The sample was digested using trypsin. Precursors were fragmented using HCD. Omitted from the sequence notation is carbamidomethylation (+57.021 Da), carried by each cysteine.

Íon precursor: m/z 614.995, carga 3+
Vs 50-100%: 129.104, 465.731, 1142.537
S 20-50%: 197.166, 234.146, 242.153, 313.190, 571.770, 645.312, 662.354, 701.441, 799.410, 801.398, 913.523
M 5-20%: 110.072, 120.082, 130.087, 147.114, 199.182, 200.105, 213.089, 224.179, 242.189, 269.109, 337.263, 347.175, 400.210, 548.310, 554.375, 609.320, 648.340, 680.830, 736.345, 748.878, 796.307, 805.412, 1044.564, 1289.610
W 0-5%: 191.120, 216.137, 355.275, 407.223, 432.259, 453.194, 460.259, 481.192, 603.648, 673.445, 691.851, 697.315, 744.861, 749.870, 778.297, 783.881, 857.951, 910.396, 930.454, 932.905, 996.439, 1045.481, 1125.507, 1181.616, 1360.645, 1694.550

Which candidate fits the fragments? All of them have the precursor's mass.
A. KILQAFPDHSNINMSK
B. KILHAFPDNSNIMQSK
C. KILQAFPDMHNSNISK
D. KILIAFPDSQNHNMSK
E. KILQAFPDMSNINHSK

It is C, KILQAFPDMHNSNISK.

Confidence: high, 99%
Peak annotations: 129.104 -> y1-H2O+, 1142.537 -> y10+, 465.731 -> y8++, 662.354 -> y6+, 571.770 -> y10++, 801.398 -> y14++, 913.523 -> b8+, 234.146 -> y2+, 313.190 -> int LQA, 799.410 -> y7+, 242.153 -> int LQ, 645.312 -> y11++, 701.441 -> b6+, 680.830 -> y12++, 120.082 -> immonium F, 736.345 -> y13-NH3++, 748.878 -> b13++, 400.210 -> y7++, 110.072 -> immonium H, 147.114 -> y1+, 1044.564 -> b9+, 554.375 -> b5+, 347.175 -> int QAF, 609.320 -> prec-NH3+++, 269.109 -> int MH, 548.310 -> y5+, 1289.610 -> y11+, 648.340 -> b11++, 130.087 -> y1-NH3+, 242.189 -> b2+, 213.089 -> int PD, 200.105 -> int QA, 337.263 -> b3-H2O+, 805.412 -> b14++, 224.179 -> b2-H2O+, 1181.616 -> b10+, 1125.507 -> y10-NH3+, 930.454 -> y8+, 1360.645 -> y12+, 216.137 -> y2-H2O+, 460.259 -> int LQAF, 355.275 -> b3+, 744.861 -> y13++, 691.851 -> b12++, 673.445 -> a6+, 1045.481 -> y9+, 481.192 -> int PDMH, 857.951 -> y15++